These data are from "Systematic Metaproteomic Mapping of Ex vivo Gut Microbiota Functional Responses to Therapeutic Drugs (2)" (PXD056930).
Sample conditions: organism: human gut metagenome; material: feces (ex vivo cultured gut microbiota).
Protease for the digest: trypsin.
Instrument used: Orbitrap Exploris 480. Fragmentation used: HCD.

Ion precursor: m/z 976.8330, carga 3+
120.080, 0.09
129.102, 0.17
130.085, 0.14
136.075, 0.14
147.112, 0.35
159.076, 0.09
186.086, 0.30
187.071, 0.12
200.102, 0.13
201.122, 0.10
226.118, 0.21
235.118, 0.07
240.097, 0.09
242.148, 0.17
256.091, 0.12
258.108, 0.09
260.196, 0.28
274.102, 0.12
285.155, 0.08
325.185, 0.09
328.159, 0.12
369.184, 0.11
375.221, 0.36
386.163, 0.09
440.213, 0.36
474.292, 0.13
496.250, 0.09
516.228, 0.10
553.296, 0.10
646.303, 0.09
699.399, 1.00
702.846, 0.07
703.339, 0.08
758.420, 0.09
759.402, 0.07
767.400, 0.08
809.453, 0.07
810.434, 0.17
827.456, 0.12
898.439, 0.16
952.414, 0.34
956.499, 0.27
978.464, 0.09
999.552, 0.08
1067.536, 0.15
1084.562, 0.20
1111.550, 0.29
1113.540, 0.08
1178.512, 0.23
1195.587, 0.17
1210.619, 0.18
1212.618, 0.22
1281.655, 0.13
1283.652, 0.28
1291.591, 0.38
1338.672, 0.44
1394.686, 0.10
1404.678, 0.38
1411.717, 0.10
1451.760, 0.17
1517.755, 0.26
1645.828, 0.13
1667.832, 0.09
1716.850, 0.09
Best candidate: DASLEMPHAPEILLQAQQEQPQVDIK
Match probability: 99%
Elemental formula: C127H206N34O43S
Monoisotopic mass: 2927.4699 Da
Share of listed intensity explained: 76%
Backbone bonds with an ion: 18 of 25
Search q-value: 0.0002
Residues whose order the peaks leave open: D1-A2, L4-E5, M6-A9, P10-E11, P21-Q22
Assignments: 129.102 = y1-H2O; 130.085 = y1-NH3; 147.112 = y1; 159.076 = a2; 187.071 = b2; 200.102 = internal QA; 201.122 = internal SL; 226.118 = internal QP; 235.118 = internal PH; 240.097 = internal QE-H2O; 242.148 = internal LQ; 256.091 = b3-H2O; 258.108 = internal QE; 260.196 = y2; 274.102 = b3; 325.185 = internal PQV; 328.159 = internal QAQ; 375.221 = y3; 386.163 = internal QQE; 440.213 = internal PQVD; 474.292 = y4; 516.228 = b5; 553.296 = internal PQVDI; 646.303 = b12++; 699.399 = y6; 702.846 = b13++; 809.453 = y7-H2O; 810.434 = y7-NH3; 827.456 = y7; 952.414 = b9; 956.499 = y8; 978.464 = b18-NH3++; 1067.536 = y9-NH3; 1084.562 = y9; 1178.512 = b11; 1195.587 = y10-NH3; 1212.618 = y10; 1283.652 = y11; 1291.591 = b12; 1394.686 = y12-NH3; 1404.678 = b13; 1411.717 = y12; 1517.755 = b14; 1645.828 = b15; 1716.850 = b16
Further peaks fit a co-eluting peptide: GQVSELGAVNVMTGIYTGR [z=2] - 186.086 = b2; 285.155 = b3; 496.250 = y4; 767.400 = y7; 898.439 = y8; 1111.550 = y10; 1210.619 = y11; 1281.655 = y12; 1338.672 = y13; 1451.760 = y14; 1667.832 = y16